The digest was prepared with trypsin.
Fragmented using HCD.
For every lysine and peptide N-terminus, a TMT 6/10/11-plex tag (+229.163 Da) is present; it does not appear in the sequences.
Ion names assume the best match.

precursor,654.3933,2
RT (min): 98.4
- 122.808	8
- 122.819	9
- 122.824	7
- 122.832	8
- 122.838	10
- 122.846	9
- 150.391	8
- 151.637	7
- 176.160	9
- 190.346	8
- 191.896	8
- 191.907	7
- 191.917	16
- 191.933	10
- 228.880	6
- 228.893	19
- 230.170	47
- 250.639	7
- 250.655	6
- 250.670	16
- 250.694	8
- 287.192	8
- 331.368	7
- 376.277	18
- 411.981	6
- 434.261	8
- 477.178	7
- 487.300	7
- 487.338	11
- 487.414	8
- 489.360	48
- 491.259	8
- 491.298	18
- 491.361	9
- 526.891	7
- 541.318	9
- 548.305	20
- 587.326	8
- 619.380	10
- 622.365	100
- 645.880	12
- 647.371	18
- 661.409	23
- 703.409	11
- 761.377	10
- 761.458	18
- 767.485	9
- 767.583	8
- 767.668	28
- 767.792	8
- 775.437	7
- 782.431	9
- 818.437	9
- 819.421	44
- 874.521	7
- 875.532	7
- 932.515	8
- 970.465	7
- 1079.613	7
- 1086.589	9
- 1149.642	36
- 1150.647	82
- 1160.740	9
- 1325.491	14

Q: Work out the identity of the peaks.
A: 376.277: y1 +K, 489.360: y2 +I, 661.409: y4 +GD, 874.521: y6 +NV, 287.192: b1 +G, 434.261: b2 +F, 548.305: b3 +N, 647.371: b4 +V, 819.421: b6 +GD, 619.380: a4, 645.880: precursor-NH3(2+), 230.170: cleaved tag

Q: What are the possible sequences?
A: GFNVGDIK
Estimated confidence: 0.99

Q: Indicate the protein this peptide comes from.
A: DUF917 domain-containing protein (CYJ91_08400, A0A1Y0DZ00), residues 254 to 261; the same sequence is also encoded elsewhere (other genes: 3).